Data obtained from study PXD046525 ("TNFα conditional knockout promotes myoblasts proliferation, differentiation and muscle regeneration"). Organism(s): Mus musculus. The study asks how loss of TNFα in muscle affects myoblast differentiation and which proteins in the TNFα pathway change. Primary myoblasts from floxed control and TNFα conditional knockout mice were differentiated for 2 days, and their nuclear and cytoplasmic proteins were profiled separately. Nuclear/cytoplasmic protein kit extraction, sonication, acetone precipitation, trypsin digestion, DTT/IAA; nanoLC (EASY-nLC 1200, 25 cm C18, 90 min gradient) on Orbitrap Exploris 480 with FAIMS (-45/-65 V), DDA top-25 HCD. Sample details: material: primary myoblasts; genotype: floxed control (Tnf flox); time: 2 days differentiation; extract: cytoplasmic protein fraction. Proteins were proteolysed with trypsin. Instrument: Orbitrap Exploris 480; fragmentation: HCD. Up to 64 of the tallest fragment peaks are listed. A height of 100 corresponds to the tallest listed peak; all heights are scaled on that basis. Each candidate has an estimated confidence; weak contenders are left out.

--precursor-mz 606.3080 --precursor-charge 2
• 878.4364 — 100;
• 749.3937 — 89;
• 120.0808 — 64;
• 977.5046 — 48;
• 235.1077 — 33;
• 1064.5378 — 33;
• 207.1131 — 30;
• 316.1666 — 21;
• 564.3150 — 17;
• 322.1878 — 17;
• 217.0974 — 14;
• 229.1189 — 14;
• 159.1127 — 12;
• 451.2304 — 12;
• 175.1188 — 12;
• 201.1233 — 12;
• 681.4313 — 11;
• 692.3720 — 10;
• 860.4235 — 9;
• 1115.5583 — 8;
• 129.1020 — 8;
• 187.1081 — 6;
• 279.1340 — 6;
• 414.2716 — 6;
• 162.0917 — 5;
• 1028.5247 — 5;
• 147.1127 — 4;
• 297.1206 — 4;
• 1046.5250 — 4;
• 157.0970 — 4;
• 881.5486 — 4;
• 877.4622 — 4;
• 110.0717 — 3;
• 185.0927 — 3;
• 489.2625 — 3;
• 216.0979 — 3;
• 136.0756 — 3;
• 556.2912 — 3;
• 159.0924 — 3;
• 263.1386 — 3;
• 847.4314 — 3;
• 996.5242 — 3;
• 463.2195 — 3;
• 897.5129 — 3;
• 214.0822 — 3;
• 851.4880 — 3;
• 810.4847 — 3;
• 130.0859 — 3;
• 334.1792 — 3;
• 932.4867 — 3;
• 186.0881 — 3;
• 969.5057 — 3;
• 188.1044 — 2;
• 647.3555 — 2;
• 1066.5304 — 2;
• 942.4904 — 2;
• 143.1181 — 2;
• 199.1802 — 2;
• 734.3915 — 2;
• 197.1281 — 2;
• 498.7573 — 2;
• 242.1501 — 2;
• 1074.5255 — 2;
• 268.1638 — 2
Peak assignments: y1 175.12, y2 322.19, y3 451.23, y4 564.32, y5 692.37, y6 749.39, y7 878.44, y8 977.50, y9 1064.54, b2 235.11, b3 334.18, b4 463.22, y7-H2O 860.42, y9-H2O 1046.53, b2-H2O 217.10, b3-H2O 316.17, a2 207.11, int SV-CO 159.11, int GQ 186.09, int SV 187.11, int VE-CO 201.12, int VE 229.12, int QL 242.15, imm F 120.08
Candidates, best first:
- FSVEGQLEFR	99%
Formula: C55H82N14O17
Theoretical neutral mass: 1210.5982 Da
Share of listed intensity explained: 80%
Cleavages seen: 9 of 9
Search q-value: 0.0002
Peptide ends: one end was not made by the enzyme
Order not fixed by the main ion series: none